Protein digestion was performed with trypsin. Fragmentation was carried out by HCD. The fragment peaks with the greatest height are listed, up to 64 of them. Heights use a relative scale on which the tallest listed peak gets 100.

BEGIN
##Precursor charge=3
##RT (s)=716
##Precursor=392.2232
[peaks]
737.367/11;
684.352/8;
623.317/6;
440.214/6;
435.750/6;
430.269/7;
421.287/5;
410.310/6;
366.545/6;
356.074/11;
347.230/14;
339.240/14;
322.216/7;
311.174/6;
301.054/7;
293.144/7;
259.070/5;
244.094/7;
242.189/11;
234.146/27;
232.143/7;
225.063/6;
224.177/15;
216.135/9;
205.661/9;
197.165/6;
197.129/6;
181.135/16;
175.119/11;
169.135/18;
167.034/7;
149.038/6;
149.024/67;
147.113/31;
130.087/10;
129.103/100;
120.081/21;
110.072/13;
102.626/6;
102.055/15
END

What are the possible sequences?
KIPVNEM(+15.99)ISK 0.99

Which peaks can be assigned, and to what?
102.055  imm E
129.103  y1-H2O
130.087  y1-NH3
147.113  y1
216.135  y2-H2O
224.177  b2-H2O
234.146  y2
242.189  b2
311.174  internal PVN
322.216  b3-NH3
339.240  b3
347.230  y3
421.287  b4-NH3
430.269  y4-CH4SO
440.214  internal PVNE
623.317  y5

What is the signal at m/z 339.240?
Peak at m/z 339.240, assigned b3: the first 3 residues (KIP), charge 1+.

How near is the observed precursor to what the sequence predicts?
Theoretical m/z = 392.2215, thus error = +4.3 ppm.